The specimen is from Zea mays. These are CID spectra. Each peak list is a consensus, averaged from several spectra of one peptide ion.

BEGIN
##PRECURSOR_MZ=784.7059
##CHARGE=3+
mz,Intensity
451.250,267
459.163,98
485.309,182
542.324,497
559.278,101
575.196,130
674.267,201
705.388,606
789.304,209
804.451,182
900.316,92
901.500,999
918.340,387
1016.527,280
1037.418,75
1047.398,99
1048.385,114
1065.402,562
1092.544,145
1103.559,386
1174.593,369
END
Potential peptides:
#1 WSDADVDEFIASDPVYGPQLK (99%)
Formula: C107H154N24O36 | Theoretical neutral mass: 2351.0958 Da | Matched intensity: 96% | Order not fixed by the main ion series: W1-D5, P18-K21
Interpreted peaks: [(901.500, "y8"), (705.388, "y6"), (1065.402, "b9"), (542.324, "y5"), (918.340, "b8"), (1103.559, "y10"), (1174.593, "y11"), (1016.527, "y9"), (451.250, "y8++"), (789.304, "b7"), (674.267, "b6"), (485.309, "y4"), (804.451, "y7"), (575.196, "b5"), (1048.385, "b9-H2O M+1"), (1047.398, "b9-H2O"), (459.163, "int(DVDE)"), (900.316, "b8-H2O"), (1037.418, "a9")]